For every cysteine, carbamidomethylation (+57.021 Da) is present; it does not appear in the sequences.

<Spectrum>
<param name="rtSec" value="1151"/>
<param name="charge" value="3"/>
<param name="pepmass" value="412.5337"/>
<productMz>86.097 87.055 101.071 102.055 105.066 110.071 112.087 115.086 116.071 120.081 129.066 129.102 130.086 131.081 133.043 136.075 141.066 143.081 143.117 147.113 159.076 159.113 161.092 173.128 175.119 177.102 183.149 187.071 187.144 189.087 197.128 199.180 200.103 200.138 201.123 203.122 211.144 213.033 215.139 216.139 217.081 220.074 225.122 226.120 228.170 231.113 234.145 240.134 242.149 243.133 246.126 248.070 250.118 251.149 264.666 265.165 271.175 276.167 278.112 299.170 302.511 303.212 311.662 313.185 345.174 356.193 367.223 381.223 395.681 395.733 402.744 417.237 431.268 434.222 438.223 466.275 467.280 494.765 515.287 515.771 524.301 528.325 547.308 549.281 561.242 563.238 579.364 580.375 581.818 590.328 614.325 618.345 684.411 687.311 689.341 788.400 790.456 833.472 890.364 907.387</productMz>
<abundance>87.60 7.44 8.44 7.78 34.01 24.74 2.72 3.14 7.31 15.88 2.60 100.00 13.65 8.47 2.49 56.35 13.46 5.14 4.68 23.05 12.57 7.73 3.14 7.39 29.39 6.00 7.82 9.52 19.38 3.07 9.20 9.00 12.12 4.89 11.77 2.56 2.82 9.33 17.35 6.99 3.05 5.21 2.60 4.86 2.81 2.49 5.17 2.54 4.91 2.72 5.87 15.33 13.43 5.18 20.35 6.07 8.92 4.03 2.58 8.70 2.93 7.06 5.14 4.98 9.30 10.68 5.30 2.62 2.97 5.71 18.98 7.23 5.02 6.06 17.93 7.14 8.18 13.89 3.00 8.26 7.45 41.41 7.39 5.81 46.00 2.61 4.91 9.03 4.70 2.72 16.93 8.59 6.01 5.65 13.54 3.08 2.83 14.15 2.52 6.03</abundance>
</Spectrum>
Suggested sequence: SCLSVKPCER
Confidence in the match: 0.99
Other contenders: none close
Mods: only the fixed ones
Precursor error: -0.5 ppm
Cleavages seen: 6 of 9
Protein match: Uncharacterized protein (A0A7M7QY84)
Location: 162-171
Taxon: Nasonia vitripennis
Measured neutral mass: 1234.579 Da
Peak annotations: {"86.097": "imm L/I", "561.242": "y4", "175.119": "y1", "438.223": "y7++", "248.070": "b2", "494.765": "y8++", "689.341": "y5", "345.174": "y5++", "102.055": "imm E", "220.074": "a2", "788.400": "y6", "112.087": "imm R-NH3", "133.043": "imm C(cam)"}

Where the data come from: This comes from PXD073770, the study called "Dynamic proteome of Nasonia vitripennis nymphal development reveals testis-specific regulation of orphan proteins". Sample from Nasonia vitripennis. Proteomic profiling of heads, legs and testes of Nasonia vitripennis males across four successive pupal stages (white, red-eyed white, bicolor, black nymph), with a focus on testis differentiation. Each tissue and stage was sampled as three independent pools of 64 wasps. Digested with trypsin. Instrument of acquisition: Q Exactive HF.